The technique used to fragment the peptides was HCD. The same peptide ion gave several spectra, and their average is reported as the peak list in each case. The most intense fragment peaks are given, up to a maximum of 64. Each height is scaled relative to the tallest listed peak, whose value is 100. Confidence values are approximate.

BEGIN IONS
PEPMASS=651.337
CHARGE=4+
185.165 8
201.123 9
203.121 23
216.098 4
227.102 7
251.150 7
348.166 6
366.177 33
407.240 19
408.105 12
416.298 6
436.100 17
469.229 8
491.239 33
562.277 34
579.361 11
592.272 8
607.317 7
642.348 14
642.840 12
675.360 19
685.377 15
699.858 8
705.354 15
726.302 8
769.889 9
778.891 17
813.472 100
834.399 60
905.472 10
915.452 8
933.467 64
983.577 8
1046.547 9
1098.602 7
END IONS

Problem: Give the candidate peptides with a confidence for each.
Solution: DLHPELEVIGTNADDAVPHYLRK
Certainty: 0.99

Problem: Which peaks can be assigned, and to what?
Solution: 201.12 a2 | 216.10 internal TN | 227.10 internal PE | 251.15 internal LH | 348.17 b3-H2O | 366.18 b3 | 407.24 y6^2+ | 416.30 y3 | 469.23 internal PELE | 579.36 y4 | 592.27 b5 | 607.32 y10^2+ | 642.84 y11^2+ | 699.86 y12^2+ | 705.35 b6 | 769.89 y14-H2O^2+ | 778.89 y14^2+ | 813.47 y6 | 834.40 b7 | 905.47 a8 | 915.45 b8-H2O | 933.47 b8 | 983.58 y8 | 1046.55 b9 | 1098.60 y9

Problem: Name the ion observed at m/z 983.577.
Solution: The peak at m/z 983.577 is assigned to y8, which represents the last 8 residues (AVPHYLRK), charge 1+.

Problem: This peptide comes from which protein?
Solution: Pyridoxal phosphate phosphatase YigL (yigL, P27848), residues 240 to 262.